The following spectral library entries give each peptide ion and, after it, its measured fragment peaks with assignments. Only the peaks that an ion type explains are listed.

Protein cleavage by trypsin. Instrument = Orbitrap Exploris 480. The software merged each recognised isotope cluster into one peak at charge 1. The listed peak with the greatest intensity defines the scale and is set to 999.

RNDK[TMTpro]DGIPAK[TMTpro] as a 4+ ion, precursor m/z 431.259
305.214/182 "intact tag"
386.178/81 "b3"
451.319/461 "y1"
487.253/43 "b6-NH3++"
522.356/450 "y2"
619.409/557 "y3"
933.505/468 "b5"
990.527/999 "b6"
1075.616/480 "a7"
1103.608/176 "b7"
Match confidence: near certain

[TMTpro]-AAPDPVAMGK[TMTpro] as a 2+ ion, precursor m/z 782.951
305.214/404 "intact tag"
376.250/798 "b1"
447.287/598 "b2"
508.341/345 "y2"
639.380/212 "y3"
659.367/999 "b4"
710.418/295 "y4"
906.537/836 "y6"
1118.615/342 "y8"
Match confidence: near certain

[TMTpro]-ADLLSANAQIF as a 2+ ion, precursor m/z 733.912
120.080/193 "imm F"
158.091/70 "internal AN-CO"
159.076/85 "internal SA"
186.087/126 "internal AN"
242.149/74 "internal QI"
273.118/81 "internal SAN"
491.276/213 "b2"
604.361/999 "b3"
717.445/550 "b4"
786.463/282 "b5-H2O"
804.474/332 "b5"
875.512/92 "b6"
989.556/102 "b7"
Match confidence: near certain